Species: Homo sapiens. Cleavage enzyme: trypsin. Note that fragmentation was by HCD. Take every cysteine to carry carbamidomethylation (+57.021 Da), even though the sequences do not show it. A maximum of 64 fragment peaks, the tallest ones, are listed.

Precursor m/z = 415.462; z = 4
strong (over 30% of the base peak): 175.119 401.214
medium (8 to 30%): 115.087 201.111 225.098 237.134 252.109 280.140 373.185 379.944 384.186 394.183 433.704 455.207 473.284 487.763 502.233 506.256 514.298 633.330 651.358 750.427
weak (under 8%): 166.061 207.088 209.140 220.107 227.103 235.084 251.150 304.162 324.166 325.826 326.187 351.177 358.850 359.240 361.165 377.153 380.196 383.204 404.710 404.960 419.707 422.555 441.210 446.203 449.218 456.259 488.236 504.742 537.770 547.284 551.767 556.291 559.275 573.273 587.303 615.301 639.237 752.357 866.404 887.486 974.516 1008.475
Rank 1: [Carbamyl]-VHNPGHSHVHLPER
Reliability: 0.99
Modified residues: carbamylation on the N-terminus | Calculated monoisotopic mass: 1657.8186 Da | Explained intensity: 72% | Bonds covered: 12 of 13 | Protein: Zinc transporter ZIP10 (SLC39A10, Q9ULF5) | Organism: Homo sapiens | Observed mass: 1657.819 Da
Ions assigned: 115.087: a1, 175.119: y1, 201.111: y3++, 207.088: internal HS-H2O, 209.140: internal HV-CO, 225.098: internal HS, 227.103: internal PE, 237.134: internal HV, 251.150: internal HL, 252.109: internal HN, 280.140: b2, 304.162: y2, 324.166: internal SHV, 377.153: b3-NH3, 379.944: y13++++, 380.196: y13++++ isotope, 383.204: y3-H2O, 384.186: y3-NH3, 394.183: b3, 401.214: y3, 422.555: y11+++, 446.203: b8-H2O++, 455.207: b8++, 487.763: y8++, 504.742: b9++, 506.256: y13+++, 514.298: y4, 547.284: y9-H2O++, 556.291: y9++, 573.273: b10++, 615.301: internal PGHSHV, 633.330: y11++, 651.358: y5, 750.427: y6, 887.486: y7, 974.516: y8, 1008.475: b9